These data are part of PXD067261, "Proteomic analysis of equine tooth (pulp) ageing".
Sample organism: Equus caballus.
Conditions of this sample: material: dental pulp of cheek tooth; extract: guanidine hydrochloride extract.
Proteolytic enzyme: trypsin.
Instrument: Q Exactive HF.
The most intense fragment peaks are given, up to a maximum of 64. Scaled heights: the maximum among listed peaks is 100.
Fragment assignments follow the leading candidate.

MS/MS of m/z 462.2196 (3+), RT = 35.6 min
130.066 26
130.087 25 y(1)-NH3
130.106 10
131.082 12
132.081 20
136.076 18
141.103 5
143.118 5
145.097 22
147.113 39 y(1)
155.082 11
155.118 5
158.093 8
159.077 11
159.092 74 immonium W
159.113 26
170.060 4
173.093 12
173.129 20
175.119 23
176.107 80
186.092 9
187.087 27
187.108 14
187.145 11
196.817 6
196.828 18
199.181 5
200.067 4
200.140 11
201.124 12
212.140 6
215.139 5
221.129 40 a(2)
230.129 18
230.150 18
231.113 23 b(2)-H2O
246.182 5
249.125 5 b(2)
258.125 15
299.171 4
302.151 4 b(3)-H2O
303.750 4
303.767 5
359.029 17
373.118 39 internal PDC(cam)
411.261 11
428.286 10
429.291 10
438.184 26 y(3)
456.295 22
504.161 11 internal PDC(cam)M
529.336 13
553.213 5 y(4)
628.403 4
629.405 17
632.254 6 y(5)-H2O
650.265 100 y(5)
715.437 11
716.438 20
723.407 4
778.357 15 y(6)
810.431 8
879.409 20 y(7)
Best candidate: FTAWTKPDC(cam)MK (firm)
Modifications: carbamidomethylation on C9
Chemical formula: C62H93N15O17S2
Calculated mass: 1383.6315 Da
Precursor error: +3.9 ppm
Intensity explained: 40%
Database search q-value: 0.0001
Protein: Serpin B8 (SERPINB9, A0A9L0RGU0)
Organism: Equus caballus
Neutral mass: 1383.637 Da